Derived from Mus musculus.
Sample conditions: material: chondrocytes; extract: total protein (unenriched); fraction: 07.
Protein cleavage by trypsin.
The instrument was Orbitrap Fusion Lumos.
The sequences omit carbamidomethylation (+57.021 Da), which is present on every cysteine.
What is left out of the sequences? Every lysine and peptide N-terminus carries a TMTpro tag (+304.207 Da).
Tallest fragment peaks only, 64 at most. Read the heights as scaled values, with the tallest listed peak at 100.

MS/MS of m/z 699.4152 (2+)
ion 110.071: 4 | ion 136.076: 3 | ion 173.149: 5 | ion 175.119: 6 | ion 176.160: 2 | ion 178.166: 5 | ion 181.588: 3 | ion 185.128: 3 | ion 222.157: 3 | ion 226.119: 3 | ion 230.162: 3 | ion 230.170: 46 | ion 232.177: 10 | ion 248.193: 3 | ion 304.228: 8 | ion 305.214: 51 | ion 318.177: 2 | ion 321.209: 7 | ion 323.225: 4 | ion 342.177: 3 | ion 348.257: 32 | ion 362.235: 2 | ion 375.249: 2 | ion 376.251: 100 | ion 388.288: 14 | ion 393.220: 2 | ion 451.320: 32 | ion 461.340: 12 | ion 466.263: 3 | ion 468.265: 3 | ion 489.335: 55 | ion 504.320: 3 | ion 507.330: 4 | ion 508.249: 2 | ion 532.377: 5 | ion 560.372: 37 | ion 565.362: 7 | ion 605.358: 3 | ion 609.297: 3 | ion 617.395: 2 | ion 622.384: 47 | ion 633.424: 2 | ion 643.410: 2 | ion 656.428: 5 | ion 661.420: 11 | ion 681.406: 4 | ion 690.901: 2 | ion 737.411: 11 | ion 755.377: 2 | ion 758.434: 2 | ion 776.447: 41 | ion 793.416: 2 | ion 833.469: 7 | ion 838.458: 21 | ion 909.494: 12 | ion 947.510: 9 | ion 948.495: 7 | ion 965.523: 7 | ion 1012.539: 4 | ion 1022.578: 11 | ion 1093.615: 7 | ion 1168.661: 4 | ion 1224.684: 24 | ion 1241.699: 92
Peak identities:
451.320,y1 +K
565.362,y2 +N
622.384,y3 +G
737.411,y4 +D
838.458,y5 +T
909.494,y6 +A
1022.578,y7 +L
376.251,b1 +A
489.335,b2 +L
560.372,b3 +A
661.420,b4 +T
776.447,b5 +D
833.469,b6 +G
947.510,b7 +N
605.358,y3-NH3
643.410,b4-H2O
758.434,b5-H2O
348.257,a1
461.340,a2
532.377,a3
633.424,a4
690.901,prec-NH3++
185.128,internal LA
305.214,cleaved tag
Peptide call: ALATDGNK, 0.99
PTMs: only the fixed ones | Elemental formula: C48[13C]14H106N12[15N]4O19 | Error: -0.9 ppm | Share of listed intensity explained: 62% | Bond coverage: 7 of 7 | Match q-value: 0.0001 | Protein match: Interferon-related developmental regulator 1 (Ifrd1, P19182) | Position in protein: 316-323 | Organism: Mus musculus